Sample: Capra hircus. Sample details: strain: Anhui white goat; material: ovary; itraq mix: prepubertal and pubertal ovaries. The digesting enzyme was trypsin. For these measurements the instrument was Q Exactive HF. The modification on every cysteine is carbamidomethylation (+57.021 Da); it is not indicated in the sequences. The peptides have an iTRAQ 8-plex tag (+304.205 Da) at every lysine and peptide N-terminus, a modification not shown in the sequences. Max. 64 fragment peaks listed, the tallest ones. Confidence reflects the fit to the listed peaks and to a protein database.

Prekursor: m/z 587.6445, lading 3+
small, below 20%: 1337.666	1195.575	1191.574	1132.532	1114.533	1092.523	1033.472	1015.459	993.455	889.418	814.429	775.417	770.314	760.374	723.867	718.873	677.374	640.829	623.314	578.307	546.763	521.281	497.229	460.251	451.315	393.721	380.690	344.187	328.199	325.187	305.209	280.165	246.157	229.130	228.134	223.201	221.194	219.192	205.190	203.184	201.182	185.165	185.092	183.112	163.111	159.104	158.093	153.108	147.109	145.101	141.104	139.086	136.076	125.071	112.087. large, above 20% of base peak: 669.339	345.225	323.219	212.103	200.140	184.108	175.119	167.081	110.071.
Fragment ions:
* 175.119 = y1 +R
* 246.157 = y2 +A
* 345.225 = y3 +V
* 460.251 = y4 +D
* 623.314 = y5 +Y
* 760.374 = y6 +H
* 380.690 = y6^2
* 889.418 = y7 +E
* 1033.472 = y9 +GS
* 1132.532 = y10 +V
* 158.093 = y1-NH3
* 229.130 = y2-NH3
* 328.199 = y3-NH3
* 1015.459 = y9-H2O
* 1114.533 = y10-H2O
* 110.071 = immonium H
* 112.087 = immonium R-NH3
* 136.076 = immonium Y
Hits:
1. PNIVGSEHYDVAR (confidence 0.99)
Monoisotopic mass: 1759.9160 Da
Matched intensity: 32%
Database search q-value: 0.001
Protein match: ATP synthase subunit beta (ATP5F1B, A0A8C2SEU8)
Residues: 465-477
Organism: Capra hircus
Peptide ends: one end was not made by the enzyme
Order taken from the database: P1-I3, G5-S6